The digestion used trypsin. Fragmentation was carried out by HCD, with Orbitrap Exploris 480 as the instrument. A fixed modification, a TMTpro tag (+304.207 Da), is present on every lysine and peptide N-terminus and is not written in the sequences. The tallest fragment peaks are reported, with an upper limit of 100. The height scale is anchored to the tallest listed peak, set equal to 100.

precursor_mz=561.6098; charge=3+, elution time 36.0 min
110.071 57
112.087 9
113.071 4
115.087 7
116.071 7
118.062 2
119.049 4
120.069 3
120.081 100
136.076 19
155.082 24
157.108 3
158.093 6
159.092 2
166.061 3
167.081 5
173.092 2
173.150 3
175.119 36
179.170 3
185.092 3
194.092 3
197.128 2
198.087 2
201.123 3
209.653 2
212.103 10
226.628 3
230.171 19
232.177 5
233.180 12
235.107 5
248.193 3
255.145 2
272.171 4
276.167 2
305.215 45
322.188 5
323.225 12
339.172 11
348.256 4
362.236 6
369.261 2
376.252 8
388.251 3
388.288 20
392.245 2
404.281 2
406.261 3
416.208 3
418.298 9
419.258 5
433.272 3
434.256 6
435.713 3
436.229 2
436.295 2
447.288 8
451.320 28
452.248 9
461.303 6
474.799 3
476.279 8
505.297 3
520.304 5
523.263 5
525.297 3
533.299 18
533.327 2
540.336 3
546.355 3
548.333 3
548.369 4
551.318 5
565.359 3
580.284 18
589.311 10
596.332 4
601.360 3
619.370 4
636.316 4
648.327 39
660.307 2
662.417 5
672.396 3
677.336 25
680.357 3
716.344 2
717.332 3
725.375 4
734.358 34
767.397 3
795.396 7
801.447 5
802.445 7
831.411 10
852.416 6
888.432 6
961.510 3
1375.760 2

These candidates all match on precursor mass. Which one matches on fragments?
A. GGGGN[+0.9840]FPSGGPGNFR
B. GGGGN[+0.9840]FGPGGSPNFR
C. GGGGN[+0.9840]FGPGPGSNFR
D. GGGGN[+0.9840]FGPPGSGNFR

Option C: GGGGN[+0.9840]FGPGPGSNFR. How many b and y ions match? 10 for A, 16 for B, 18 for C and 15 for D.

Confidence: secure
Peak labels: imm(F) 120.081 | whole tag 305.215 | b5 648.327 | y1 175.119 | y7 734.358 | y6 677.336 | int(GP) 155.082 | b4 533.299 | y5 580.284 | y6²⁺ 339.172 | int(GPG) 212.103 | y8 831.411 | imm(R-NH3) 112.087 | b3 476.279 | b6 795.396 | y1-NH3 158.093 | y9 888.432 | b7 852.416 | b1 362.236 | y2 322.188 | b2 419.258 | y4 523.263 | y9-H2O²⁺ 435.713 | y1-H2O 157.108 | y7-NH3 717.332 | y8²⁺ 416.208 | a6 767.397 | y6-NH3 660.307 | y7-H2O 716.344 | y3 436.229